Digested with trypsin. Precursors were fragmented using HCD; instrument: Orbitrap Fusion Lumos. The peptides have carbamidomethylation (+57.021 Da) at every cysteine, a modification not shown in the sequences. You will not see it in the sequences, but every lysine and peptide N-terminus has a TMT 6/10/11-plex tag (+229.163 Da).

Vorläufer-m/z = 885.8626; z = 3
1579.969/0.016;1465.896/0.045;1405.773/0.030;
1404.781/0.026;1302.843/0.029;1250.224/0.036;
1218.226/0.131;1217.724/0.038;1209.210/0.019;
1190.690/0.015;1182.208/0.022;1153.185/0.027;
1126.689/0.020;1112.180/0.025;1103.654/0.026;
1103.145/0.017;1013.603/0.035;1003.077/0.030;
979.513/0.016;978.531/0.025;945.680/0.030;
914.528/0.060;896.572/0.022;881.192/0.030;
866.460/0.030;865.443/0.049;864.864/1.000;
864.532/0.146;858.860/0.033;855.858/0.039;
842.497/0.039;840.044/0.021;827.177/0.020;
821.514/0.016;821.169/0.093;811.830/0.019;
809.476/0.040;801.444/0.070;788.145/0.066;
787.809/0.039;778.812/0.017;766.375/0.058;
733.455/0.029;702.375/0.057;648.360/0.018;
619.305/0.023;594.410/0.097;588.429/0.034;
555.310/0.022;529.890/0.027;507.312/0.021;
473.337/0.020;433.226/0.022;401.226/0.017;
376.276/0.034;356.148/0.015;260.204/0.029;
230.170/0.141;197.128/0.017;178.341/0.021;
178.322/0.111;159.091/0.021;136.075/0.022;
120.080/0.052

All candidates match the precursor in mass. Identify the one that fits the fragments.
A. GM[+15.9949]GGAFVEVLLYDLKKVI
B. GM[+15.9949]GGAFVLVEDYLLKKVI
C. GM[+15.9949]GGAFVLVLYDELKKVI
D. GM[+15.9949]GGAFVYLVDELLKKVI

Result: C, GM[+15.9949]GGAFVLVLYDELKKVI. Ion matches (b and y): 7 for A, 8 for B, 12 for C and 7 for D.

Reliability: almost certain
Ions assigned: 588.43 y3+ | 945.68 y4+ | 529.89 y5++ | 594.41 y6++ | 1302.84 y7+ | 1465.90 y8+ | 733.46 y8++ | 619.31 b5+ | 766.38 b6+ | 865.44 b7+ | 978.53 b8+ | 1190.69 b10+ | 555.31 b5-CH4SO+ | 702.38 b6-CH4SO+ | 801.44 b7-CH4SO+ | 914.53 b8-CH4SO+ | 1013.60 b9-CH4SO+ | 1126.69 b10-CH4SO+ | 1404.78 b12-CH4SO+ | 864.53 p-CH4SO+++ | 120.08 immonium F | 136.08 immonium Y | 230.17 cleaved tag | 1405.77 b12-CH4SO+ M+1